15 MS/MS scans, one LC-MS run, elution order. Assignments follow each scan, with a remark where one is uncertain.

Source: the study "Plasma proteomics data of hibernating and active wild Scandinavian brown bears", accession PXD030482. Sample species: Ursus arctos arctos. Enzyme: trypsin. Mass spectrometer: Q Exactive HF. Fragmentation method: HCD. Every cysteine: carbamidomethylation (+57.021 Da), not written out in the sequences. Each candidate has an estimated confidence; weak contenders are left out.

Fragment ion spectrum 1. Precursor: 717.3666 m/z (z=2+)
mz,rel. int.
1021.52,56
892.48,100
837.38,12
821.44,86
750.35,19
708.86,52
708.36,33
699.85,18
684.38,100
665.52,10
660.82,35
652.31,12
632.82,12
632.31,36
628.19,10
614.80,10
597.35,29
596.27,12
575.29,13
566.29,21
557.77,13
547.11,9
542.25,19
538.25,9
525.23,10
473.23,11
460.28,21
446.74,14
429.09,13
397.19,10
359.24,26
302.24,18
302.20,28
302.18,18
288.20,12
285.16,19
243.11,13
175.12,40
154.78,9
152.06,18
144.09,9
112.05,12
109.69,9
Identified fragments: y1 = 175.12, y2 = 288.20, y3 = 359.24, y4 = 460.28, y5 = 597.35, y6 = 684.38, y7 = 821.44, y8 = 892.48, y8 2+ = 446.74, y9 = 1021.52, y10 2+ = 575.29, y11 2+ = 632.31, y12 2+ = 660.82, b3 = 285.16, b5 = 542.25, b7 = 750.35, b8 = 837.38, b10 2+ = 538.25, y10-H2O 2+ = 566.29, y12-NH3 2+ = 652.31, b5-NH3 = 525.23, b6-NH3 = 596.27, precursor-H2O 2+ = 708.36, precursor-NH3 2+ = 708.86, internal NQ = 243.11
Likeliest peptide: LGNQEAHSHTALR [0.99]
Error: +1.1 ppm

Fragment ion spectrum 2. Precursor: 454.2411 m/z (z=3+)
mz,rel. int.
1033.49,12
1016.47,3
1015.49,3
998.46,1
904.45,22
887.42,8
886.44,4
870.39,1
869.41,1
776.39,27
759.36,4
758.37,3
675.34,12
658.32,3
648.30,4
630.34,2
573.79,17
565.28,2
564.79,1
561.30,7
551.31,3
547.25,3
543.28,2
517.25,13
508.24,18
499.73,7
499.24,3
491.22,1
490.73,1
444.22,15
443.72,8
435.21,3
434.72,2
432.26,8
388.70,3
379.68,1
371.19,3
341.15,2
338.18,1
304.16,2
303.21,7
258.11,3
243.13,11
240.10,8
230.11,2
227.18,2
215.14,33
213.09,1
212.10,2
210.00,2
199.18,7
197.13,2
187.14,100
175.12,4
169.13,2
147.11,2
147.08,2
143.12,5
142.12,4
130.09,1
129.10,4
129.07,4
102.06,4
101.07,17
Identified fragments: y1 = 147.11, y2 = 303.21, y3 = 432.26, y4 = 561.30, y5 = 675.34, y5 2+ = 338.18, y6 = 776.39, y6 2+ = 388.70, y7 = 904.45, y8 = 1033.49, y8 2+ = 517.25, y9 2+ = 573.79, y10 2+ = 630.34, b2 = 215.14, y1-H2O = 129.10, y1-NH3 = 130.09, y4-H2O = 543.28, y5-NH3 = 658.32, y6-H2O = 758.37, y6-NH3 = 759.36, y7-H2O = 886.44, y7-NH3 = 887.42, y7-H2O 2+ = 443.72, y7-NH3 2+ = 444.22, y8-H2O = 1015.49, y8-NH3 = 1016.47, y8-H2O 2+ = 508.24, y9-H2O 2+ = 564.79, y9-NH3 2+ = 565.28, b2-H2O = 197.13, a2 = 187.14, internal LI-CO = 199.18, internal QT-H2O = 212.10, internal LI = 227.18, internal QT = 230.11, internal EQ-H2O = 240.10, internal IE = 243.13, internal EQ = 258.11, internal IEQ = 371.19, imm. Q = 101.07, imm. E = 102.06
Likeliest peptide: TLIEQTNEERK [0.99]
Error: +1.5 ppm

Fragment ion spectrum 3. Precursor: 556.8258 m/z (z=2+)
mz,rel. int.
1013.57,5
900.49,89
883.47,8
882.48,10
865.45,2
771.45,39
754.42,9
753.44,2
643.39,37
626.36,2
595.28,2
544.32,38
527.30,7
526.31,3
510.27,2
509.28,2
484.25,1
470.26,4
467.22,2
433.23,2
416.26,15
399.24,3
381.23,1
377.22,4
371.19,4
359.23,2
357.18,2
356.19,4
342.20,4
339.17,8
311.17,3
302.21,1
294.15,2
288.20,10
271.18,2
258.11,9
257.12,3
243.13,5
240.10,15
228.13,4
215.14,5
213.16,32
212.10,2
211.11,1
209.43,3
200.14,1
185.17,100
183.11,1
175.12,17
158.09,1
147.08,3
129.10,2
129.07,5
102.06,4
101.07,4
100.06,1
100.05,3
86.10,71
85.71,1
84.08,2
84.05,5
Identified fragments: y1 = 175.12, y2 = 288.20, y3 = 416.26, y4 = 544.32, y5 = 643.39, y6 = 771.45, y7 = 900.49, y8 = 1013.57, b2 = 213.16, b3 = 342.20, b4 = 470.26, y1-NH3 = 158.09, y2-NH3 = 271.18, y3-NH3 = 399.24, y4-H2O = 526.31, y4-NH3 = 527.30, y5-NH3 = 626.36, y6-NH3 = 754.42, y7-H2O = 882.48, y7-NH3 = 883.47, a2 = 185.17, internal QV-CO = 200.14, internal IE-CO = 215.14, internal QV = 228.13, internal EQ-H2O = 240.10, internal IE = 243.13, internal QQ = 257.12, internal EQ = 258.11, internal EQV-H2O = 339.17, internal QVQ = 356.19, internal EQV = 357.18, internal IEQ = 371.19, internal QVQQ = 484.25, imm. E-H2O = 84.05, imm. L/I = 86.10, imm. Q = 101.07, imm. E = 102.06
Likeliest peptide: VIEQVQQIR [0.99]
Error: +1.9 ppm

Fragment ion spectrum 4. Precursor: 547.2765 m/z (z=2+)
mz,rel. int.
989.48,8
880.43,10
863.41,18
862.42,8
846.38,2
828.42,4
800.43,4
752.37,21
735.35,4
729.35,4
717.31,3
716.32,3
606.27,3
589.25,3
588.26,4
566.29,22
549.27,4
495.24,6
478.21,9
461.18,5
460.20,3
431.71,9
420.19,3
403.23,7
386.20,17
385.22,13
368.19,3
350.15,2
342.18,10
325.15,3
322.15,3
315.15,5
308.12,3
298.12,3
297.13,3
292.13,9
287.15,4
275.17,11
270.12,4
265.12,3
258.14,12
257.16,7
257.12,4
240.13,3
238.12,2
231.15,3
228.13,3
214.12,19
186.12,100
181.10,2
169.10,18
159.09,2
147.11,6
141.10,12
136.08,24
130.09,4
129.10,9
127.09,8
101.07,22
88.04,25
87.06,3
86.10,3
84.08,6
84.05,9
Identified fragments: no ion series assigned
Likeliest peptide: not identified

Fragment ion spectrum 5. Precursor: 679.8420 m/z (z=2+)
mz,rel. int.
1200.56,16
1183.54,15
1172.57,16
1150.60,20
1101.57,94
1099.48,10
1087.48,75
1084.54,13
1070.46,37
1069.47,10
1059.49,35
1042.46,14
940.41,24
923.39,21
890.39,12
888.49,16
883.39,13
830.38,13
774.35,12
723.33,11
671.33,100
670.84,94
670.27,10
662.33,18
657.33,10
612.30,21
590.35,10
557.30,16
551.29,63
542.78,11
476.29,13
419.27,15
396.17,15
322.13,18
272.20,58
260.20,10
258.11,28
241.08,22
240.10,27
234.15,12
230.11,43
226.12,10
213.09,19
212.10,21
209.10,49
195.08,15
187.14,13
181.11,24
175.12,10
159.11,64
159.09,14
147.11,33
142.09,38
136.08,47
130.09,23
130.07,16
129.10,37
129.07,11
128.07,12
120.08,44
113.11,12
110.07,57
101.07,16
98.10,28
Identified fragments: no ion series assigned
Likeliest peptide: no confident match

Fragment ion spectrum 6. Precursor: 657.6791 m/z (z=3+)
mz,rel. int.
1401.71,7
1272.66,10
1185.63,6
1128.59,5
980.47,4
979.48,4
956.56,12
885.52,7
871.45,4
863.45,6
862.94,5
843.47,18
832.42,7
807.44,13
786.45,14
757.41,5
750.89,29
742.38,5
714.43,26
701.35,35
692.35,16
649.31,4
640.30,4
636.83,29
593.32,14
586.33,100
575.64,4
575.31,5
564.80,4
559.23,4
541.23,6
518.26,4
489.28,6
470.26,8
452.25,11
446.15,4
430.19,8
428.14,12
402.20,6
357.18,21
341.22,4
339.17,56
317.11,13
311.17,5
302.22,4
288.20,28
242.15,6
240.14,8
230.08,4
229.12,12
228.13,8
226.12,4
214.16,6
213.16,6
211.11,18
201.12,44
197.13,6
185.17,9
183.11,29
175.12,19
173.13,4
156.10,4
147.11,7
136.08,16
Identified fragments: no ion series assigned
Likeliest peptide: not identified

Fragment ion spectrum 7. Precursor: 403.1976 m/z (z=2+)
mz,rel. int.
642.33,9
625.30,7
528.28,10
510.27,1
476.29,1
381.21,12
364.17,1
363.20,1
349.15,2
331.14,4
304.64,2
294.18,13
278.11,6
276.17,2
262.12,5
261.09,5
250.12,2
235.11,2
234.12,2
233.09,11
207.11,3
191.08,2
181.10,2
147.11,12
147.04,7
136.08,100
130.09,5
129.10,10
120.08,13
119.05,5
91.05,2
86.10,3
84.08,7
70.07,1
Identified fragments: no ion series assigned
Likeliest peptide: no confident match

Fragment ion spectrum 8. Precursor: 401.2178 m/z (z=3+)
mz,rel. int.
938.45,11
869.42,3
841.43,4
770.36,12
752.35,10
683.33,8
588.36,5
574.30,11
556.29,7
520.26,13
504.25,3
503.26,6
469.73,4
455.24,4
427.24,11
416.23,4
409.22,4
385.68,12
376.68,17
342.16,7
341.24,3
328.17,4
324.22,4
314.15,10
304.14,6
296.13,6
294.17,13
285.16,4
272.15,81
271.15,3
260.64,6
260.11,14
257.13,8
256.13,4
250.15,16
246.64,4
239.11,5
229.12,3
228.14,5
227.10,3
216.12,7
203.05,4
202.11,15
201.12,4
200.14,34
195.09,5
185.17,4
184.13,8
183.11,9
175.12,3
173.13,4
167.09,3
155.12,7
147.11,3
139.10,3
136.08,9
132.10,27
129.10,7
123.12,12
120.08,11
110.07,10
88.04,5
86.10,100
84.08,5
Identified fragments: no ion series assigned
Likeliest peptide: not identified

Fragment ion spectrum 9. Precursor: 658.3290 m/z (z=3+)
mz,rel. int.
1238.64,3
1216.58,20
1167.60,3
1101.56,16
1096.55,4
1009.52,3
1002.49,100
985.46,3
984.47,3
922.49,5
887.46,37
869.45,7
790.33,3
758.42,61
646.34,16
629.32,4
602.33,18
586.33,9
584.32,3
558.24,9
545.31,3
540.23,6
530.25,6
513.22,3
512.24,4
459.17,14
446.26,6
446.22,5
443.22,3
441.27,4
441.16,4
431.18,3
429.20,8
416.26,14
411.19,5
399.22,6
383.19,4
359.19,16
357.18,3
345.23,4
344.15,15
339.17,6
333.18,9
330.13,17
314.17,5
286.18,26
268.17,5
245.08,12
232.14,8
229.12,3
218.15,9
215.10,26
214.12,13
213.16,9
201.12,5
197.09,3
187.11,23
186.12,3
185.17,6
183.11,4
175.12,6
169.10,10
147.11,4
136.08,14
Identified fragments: y1 = 147.11, y3 = 359.19, y4 = 446.22, y6 = 646.34, y8 = 922.49, y9 = 1009.52, y10 = 1096.55, y11 = 1167.60, y12 = 1238.64, y4-NH3 = 429.20, y4-NH3 2+ = 215.10, y6-NH3 = 629.32, imm. Y = 136.08
Likeliest peptide: QSNNKYAASSYLSLSPDK [0.90]
Error: +5.8 ppm

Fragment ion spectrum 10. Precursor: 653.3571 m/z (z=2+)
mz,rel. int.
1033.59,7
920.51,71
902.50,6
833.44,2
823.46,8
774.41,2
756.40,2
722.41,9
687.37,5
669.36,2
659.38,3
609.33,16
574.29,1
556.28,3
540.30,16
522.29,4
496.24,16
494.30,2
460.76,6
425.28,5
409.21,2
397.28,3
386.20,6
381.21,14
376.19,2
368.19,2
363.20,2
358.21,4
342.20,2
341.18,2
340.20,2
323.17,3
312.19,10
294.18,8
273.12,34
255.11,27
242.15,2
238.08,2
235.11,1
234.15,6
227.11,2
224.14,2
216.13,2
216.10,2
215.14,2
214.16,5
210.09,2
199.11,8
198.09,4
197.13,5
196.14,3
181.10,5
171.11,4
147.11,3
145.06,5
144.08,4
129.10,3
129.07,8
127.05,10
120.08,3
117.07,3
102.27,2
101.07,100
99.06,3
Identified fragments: y1 = 147.11, y2 = 234.15, y3 = 381.21, y4 = 496.24, y5 = 609.33, y6 = 722.41, y7 = 823.46, y8 = 920.51, y8 2+ = 460.76, y9 = 1033.59, b2 = 145.06, b3 = 273.12, b4 = 386.20, y1-H2O = 129.10, y2-H2O = 216.13, y3-H2O = 363.20, y8-H2O = 902.50, b2-H2O = 127.05, b3-H2O = 255.11, b4-H2O = 368.19, a2 = 117.07, a4 = 358.21, internal PT-CO = 171.11, internal PT-H2O = 181.10, internal TI-H2O = 197.13, internal SQ-H2O = 198.09, internal PT = 199.11, internal QL-CO = 214.16, internal TI = 215.14, internal SQ = 216.10, internal FS = 235.11, internal QL = 242.15, internal LPT-H2O = 294.18, internal LPT = 312.19, internal ILD = 342.20, internal LDF = 376.19, internal LPTI = 425.28, internal PTILD = 540.30, internal PTILDF = 687.37, imm. Q = 101.07, imm. F = 120.08
Likeliest peptide: GSQLPTILDFSK [0.99]
Error: +1.6 ppm

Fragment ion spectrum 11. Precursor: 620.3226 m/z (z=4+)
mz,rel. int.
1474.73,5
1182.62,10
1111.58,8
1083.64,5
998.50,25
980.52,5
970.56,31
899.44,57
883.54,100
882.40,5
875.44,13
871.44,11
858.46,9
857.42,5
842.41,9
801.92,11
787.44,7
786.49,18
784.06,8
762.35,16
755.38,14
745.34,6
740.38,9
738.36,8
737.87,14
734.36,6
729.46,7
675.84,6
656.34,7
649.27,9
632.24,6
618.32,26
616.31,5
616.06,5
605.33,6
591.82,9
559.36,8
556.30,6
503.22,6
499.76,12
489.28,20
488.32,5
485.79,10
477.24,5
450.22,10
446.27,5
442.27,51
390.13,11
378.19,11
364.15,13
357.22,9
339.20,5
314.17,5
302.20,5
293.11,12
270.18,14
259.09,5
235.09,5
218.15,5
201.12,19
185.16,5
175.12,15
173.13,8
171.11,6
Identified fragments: y1 = 175.12, y4 = 489.28, y5 = 618.32, y6 = 755.38, y6 2+ = 378.19, y7 = 842.41, y8 = 899.44, y8 2+ = 450.22, y9 = 998.50, y9 2+ = 499.76, y10 = 1111.58, y10 2+ = 556.30, y11 = 1182.62, y11 2+ = 591.82, y12 2+ = 656.34, y13 = 1474.73, y13 2+ = 737.87, y14 2+ = 801.92, y15 2+ = 858.46, b5 = 649.27, b6 = 762.35, b7 = 875.44, b12 2+ = 740.38, y6-NH3 = 738.36, y8-NH3 = 882.40, b5-NH3 = 632.24, b6-NH3 = 745.34, b7-H2O = 857.42, a6 = 734.36, internal EE = 259.09, internal LVG = 270.18, internal YE = 293.11, internal EAL = 314.17, internal LVGS = 357.22, internal YEA = 364.15, internal MEE = 390.13, internal YEAL = 477.24, internal MEEI = 503.22
Likeliest peptide: KMMEEIIKYEALVGSHESNIR as its M+1 isotope [0.90]

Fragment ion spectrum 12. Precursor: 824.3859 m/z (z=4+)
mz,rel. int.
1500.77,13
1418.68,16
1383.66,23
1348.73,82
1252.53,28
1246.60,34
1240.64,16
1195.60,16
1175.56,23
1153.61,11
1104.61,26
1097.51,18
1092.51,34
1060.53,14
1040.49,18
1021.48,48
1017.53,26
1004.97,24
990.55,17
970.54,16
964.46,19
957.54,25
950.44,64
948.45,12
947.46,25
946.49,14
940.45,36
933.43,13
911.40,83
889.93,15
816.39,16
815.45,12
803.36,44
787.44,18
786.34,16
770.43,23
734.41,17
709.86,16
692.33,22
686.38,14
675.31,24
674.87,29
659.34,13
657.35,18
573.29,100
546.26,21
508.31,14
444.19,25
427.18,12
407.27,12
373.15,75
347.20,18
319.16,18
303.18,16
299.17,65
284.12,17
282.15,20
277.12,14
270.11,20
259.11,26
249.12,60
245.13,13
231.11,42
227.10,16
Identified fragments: no ion series assigned
Likeliest peptide: no peptide assigned
Some peaks fit a peptide that may have been co-isolated: QGIPFFGQVQLLDGK, charge 2, m/z 823.95; its peaks: b3 = 299.17, y3 = 319.16, y9 = 957.54, y10 = 1104.61, y12 = 1348.73

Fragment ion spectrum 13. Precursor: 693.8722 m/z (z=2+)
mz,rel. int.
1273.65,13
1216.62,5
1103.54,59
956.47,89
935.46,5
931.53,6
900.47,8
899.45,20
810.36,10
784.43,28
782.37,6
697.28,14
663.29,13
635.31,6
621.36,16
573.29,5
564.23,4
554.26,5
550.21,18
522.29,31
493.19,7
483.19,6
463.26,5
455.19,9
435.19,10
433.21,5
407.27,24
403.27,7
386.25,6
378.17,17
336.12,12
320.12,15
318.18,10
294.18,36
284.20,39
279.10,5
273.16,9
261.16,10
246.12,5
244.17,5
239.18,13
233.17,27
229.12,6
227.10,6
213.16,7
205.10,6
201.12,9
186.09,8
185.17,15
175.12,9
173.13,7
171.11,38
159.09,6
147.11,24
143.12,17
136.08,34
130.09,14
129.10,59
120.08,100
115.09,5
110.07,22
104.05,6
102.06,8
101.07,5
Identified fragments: y1 = 147.11, y2 = 294.18, y3 = 407.27, y4 = 522.29, y5 = 621.36, y6 = 784.43, y7 = 899.45, y8 = 956.47, y9 = 1103.54, y10 = 1216.62, y11 = 1273.65, b2 = 171.11, b3 = 284.20, y1-H2O = 129.10, y1-NH3 = 130.09, a2 = 143.12, internal DI-CO = 201.12, internal FG = 205.10, internal DI = 229.12, internal LF-CO = 233.17, internal LF = 261.16, internal DY = 279.10, internal GLF = 318.18, internal FGD = 320.12, internal GDY = 336.12, internal DYV = 378.17, internal LFGD = 433.21, internal GDYV = 435.19, internal FGDY = 483.19, internal DYVD = 493.19, imm. F = 120.08, imm. Y = 136.08
Likeliest peptide: LGLFGDYVDIFK [0.99]
Error: +4.9 ppm

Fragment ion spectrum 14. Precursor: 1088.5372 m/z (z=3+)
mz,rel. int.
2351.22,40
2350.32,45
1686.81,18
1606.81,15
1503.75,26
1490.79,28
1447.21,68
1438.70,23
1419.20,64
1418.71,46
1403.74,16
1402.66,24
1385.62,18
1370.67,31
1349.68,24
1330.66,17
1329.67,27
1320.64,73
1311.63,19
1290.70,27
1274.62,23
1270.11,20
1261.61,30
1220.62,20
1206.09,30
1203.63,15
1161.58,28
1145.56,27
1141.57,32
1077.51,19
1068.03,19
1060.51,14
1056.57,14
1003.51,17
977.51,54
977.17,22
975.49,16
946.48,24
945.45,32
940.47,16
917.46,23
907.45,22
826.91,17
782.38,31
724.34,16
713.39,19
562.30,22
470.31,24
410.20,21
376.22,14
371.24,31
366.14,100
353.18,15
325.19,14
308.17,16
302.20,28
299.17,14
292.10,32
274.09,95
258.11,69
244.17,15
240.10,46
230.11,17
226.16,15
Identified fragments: y10 = 1220.62, y11 = 1349.68, y13 = 1606.81, y15 2+ = 917.46, y17 2+ = 1068.03, y18 2+ = 1141.57, y19 2+ = 1206.09, y20 2+ = 1270.11, y21 2+ = 1320.64, y23 2+ = 1418.71, y24 2+ = 1447.21, y25 2+ = 1503.75, b2 = 258.11, y20-NH3 2+ = 1261.61, y21-H2O 2+ = 1311.63, y24-NH3 2+ = 1438.70, b2-H2O = 240.10, b3-H2O = 353.18, b4-H2O = 410.20, a2 = 230.11, internal QIG = 299.17
Likeliest peptide: EQIGPVTQEFWDNLEKETEVLRQEMSK [0.90]
Error: +2.5 ppm

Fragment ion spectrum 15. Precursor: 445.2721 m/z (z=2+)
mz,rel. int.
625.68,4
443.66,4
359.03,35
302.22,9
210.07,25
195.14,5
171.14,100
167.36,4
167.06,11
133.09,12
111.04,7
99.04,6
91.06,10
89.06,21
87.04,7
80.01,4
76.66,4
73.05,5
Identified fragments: no ion series assigned
Likeliest peptide: unassigned